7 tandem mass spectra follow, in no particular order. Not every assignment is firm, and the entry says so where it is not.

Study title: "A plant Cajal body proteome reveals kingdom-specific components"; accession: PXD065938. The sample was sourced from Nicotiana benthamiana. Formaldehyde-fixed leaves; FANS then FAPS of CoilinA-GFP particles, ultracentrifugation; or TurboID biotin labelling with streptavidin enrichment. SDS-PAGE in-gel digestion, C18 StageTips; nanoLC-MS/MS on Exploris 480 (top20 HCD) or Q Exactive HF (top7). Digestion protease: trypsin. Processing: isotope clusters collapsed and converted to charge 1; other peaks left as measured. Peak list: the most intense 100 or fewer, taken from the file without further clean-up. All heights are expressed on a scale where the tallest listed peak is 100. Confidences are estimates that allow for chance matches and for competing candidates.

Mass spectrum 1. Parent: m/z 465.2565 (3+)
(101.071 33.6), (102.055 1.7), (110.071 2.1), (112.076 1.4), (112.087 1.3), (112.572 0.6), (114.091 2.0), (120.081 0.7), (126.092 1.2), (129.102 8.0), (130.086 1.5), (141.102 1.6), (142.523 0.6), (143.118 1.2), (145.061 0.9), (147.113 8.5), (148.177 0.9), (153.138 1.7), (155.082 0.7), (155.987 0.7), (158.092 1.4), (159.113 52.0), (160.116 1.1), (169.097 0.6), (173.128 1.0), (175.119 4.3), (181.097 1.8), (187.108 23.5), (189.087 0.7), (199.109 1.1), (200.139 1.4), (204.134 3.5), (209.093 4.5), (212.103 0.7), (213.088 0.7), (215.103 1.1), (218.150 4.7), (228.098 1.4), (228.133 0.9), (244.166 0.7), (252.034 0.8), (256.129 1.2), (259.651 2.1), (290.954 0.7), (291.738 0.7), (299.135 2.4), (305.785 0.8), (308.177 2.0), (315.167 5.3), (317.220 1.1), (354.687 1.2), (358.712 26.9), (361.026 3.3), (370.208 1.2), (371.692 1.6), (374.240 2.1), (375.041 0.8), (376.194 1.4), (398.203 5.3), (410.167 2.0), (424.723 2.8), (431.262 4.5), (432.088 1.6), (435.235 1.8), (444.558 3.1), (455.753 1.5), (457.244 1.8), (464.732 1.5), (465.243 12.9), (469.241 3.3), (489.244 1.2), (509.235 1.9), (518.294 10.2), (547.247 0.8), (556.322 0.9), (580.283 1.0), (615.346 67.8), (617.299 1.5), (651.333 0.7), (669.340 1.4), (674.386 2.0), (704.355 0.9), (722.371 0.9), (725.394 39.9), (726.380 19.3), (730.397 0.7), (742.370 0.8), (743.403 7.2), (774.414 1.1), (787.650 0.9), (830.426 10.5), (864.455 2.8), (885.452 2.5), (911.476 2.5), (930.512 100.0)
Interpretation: no confident match

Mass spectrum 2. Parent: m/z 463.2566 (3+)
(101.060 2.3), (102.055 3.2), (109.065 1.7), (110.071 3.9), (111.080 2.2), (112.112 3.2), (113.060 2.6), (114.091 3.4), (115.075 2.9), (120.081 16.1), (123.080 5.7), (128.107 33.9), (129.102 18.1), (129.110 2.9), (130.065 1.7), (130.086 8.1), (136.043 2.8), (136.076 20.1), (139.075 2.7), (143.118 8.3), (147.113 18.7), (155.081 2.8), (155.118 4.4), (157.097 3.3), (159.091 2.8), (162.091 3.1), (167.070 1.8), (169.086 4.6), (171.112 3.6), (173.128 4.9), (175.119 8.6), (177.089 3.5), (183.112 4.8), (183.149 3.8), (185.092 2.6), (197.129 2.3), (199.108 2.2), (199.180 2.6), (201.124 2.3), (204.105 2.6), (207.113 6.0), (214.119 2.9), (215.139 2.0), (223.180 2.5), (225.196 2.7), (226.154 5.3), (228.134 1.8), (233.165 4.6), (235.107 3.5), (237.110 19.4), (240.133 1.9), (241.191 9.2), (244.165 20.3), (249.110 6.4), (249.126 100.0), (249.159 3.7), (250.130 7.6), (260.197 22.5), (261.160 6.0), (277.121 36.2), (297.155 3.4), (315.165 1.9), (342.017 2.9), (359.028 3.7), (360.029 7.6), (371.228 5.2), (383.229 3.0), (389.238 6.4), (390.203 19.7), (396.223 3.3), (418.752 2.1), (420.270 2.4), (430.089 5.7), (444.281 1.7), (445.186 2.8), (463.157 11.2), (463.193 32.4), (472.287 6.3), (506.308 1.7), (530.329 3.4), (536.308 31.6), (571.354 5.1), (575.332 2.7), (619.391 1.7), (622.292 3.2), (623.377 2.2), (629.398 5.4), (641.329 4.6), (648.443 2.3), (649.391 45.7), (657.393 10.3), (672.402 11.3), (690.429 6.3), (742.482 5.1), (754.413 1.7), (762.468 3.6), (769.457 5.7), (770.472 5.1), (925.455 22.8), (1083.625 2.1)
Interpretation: not identified

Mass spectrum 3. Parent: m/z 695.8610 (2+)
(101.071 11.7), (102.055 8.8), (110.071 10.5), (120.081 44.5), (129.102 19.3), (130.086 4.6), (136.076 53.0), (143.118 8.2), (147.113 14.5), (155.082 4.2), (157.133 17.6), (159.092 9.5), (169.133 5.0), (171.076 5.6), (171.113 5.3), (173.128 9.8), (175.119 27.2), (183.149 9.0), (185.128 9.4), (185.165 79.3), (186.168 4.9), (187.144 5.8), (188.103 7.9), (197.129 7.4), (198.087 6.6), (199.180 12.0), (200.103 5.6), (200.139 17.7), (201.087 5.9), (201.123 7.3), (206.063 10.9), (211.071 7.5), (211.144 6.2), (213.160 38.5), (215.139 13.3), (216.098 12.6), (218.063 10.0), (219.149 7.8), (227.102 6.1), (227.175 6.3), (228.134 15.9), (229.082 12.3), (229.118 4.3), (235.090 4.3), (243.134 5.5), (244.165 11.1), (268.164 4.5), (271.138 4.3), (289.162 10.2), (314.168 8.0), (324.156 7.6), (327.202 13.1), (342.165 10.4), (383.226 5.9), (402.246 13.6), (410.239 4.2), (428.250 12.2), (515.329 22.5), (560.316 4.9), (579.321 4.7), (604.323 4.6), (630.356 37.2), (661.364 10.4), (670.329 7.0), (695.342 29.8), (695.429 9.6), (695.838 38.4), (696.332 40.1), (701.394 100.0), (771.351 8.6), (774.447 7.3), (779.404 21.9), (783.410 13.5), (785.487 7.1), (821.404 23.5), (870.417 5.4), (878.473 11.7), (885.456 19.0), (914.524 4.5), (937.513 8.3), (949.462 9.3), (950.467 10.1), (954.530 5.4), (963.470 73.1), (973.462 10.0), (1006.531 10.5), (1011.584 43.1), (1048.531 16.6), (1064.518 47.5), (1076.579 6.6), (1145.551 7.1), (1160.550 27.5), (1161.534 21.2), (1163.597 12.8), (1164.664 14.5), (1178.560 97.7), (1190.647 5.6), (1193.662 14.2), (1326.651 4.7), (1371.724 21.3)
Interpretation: ESYPEDIVVALR [speculative, 30%]
Identified fragments:
175.119 → y1 +R
785.487 → y7
914.524 → y8 +E
1011.584 → y9 +P
579.321 → y10-NH3++
102.055 → a1
136.076 → imm Y

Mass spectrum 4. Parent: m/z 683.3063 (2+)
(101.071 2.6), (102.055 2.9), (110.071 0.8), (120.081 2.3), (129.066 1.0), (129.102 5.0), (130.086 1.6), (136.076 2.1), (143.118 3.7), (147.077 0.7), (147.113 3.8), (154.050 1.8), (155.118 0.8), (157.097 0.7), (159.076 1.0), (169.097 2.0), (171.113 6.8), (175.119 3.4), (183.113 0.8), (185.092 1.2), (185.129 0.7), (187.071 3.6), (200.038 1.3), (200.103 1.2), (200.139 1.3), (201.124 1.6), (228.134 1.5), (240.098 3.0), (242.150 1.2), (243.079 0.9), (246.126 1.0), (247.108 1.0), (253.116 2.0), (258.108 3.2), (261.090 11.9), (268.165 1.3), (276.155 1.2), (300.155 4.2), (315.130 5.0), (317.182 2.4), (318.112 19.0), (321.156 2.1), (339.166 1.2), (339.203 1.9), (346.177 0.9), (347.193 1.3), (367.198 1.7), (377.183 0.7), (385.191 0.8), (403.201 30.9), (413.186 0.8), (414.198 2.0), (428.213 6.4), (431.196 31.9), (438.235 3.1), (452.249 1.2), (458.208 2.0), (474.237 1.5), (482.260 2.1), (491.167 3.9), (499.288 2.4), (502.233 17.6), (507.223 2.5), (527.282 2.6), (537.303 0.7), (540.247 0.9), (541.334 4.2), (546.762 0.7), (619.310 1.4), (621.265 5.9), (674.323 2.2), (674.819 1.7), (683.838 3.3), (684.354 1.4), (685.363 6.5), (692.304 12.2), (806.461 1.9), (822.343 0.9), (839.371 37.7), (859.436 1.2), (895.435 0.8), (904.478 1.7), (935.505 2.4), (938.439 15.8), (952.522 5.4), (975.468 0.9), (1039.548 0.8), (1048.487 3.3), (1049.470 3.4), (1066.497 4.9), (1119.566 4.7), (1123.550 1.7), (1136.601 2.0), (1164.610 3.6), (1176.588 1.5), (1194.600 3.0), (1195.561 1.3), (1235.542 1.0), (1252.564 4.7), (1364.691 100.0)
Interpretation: none found

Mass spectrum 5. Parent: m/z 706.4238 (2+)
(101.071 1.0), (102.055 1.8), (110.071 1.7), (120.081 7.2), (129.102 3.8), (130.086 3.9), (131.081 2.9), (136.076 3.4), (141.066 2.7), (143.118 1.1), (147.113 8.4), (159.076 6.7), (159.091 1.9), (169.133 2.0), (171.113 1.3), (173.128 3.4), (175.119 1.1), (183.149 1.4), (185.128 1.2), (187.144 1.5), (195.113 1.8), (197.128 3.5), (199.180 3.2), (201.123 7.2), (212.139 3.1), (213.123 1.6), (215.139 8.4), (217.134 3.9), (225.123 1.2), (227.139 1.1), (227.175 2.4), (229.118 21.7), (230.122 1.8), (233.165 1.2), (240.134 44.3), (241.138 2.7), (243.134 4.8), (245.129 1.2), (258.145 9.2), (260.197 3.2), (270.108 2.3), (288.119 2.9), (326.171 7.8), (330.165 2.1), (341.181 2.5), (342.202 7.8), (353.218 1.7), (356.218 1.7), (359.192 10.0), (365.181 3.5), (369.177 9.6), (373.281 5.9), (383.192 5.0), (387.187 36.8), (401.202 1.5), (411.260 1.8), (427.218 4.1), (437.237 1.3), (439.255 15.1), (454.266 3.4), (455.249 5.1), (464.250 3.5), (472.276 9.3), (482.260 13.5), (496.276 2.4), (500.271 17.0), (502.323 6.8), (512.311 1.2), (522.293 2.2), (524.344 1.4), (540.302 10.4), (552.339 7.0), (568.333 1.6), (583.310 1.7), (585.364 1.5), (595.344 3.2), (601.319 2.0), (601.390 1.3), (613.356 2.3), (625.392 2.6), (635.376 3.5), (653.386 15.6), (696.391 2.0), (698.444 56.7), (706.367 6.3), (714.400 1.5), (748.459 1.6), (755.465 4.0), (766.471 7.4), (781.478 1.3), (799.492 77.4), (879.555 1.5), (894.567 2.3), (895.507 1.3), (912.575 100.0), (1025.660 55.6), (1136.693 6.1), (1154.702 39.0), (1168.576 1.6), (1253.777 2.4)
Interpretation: GTVEIITPVELIK [firm, 99%]
Molecular formula: C65H114N14O20 | Precursor mass error: -0.2 ppm | Bonds covered: 11 of 12 | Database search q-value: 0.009 | Residues whose order the peaks leave open: G1-T2
Identified fragments:
147.113 → y1 +K
260.197 → y2 +I
373.281 → y3 +L
502.323 → y4 +E
601.390 → y5 +V
698.444 → y6 +P
799.492 → y7 +T
912.575 → y8 +I
1025.660 → y9 +I
1154.702 → y10 +E
1253.777 → y11 +V
159.076 → b2 +GT
258.145 → b3 +V
387.187 → b4 +E
500.271 → b5 +I
613.356 → b6 +I
714.400 → b7 +T
129.102 → y1-H2O
130.086 → y1-NH3
781.478 → y7-H2O
894.567 → y8-H2O
1136.693 → y10-H2O
141.066 → b2-H2O
240.134 → b3-H2O
369.177 → b4-H2O
482.260 → b5-H2O
595.344 → b6-H2O
696.391 → b7-H2O
131.081 → a2
359.192 → a4
472.276 → a5
585.364 → a6
169.133 → internal PV-CO
173.128 → internal TV-CO
187.144 → internal IT-CO
197.128 → internal PV
199.180 → internal II-CO
201.123 → internal TV
215.139 → internal IT
225.123 → internal EI-H2O
227.175 → internal II
229.118 → internal VE
243.134 → internal EI
326.171 → internal PVE
330.165 → internal TVE
342.202 → internal VEI
356.218 → internal EII
411.260 → internal ITPV
427.218 → internal TPVE
439.255 → internal PVEL
552.339 → internal PVELI
102.055 → imm E
230.122 → internal VE iso1
241.138 → b3-H2O iso1

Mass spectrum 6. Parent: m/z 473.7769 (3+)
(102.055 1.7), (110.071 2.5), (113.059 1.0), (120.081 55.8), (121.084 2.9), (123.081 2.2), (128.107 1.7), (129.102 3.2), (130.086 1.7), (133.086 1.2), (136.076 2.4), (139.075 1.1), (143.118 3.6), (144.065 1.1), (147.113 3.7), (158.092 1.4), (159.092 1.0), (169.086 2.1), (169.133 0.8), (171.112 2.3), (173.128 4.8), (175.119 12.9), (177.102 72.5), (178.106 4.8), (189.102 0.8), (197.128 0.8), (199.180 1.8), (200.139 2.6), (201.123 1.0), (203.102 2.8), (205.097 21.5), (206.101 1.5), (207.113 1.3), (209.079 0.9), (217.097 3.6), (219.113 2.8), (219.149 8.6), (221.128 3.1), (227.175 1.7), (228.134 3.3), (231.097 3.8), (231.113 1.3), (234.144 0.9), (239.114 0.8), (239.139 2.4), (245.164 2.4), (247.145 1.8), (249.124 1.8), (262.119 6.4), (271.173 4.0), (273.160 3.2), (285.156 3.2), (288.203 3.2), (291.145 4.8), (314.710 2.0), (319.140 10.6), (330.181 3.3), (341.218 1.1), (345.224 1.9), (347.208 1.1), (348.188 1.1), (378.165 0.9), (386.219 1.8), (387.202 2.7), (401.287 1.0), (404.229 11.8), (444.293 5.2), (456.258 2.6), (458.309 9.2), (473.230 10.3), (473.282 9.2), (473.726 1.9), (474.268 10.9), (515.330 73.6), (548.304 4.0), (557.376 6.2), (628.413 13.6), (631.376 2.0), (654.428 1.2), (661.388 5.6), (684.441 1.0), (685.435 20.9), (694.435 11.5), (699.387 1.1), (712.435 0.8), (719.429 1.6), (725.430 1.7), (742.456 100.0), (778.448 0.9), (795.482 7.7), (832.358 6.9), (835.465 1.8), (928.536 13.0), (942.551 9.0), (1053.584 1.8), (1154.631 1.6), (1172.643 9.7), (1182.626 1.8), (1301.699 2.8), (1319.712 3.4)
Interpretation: no peptide assigned

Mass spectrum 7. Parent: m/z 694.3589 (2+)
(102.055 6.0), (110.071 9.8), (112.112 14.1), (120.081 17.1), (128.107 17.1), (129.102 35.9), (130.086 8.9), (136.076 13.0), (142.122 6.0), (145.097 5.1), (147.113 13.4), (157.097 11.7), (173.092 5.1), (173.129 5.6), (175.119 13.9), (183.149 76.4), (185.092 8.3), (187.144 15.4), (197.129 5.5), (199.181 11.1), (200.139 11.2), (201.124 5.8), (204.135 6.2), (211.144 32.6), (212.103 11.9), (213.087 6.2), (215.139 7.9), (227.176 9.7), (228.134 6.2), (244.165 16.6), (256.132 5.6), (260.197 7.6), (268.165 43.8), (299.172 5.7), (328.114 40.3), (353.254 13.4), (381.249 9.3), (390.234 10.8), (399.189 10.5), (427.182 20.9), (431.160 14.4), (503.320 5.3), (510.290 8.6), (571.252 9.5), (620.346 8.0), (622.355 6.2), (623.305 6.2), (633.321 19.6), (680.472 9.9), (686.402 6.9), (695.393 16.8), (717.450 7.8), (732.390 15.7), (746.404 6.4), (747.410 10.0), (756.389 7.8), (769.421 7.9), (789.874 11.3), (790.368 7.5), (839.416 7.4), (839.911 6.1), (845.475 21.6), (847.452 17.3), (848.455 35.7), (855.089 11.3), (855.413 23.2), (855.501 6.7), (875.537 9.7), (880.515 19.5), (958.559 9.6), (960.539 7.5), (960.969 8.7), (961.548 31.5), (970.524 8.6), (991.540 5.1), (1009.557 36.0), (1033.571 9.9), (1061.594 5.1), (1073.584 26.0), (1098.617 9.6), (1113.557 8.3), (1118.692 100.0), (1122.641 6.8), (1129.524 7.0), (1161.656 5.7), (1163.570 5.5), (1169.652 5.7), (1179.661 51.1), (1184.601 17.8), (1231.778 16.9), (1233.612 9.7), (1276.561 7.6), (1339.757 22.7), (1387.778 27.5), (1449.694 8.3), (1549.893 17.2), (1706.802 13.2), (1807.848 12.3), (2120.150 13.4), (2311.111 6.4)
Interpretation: no peptide assigned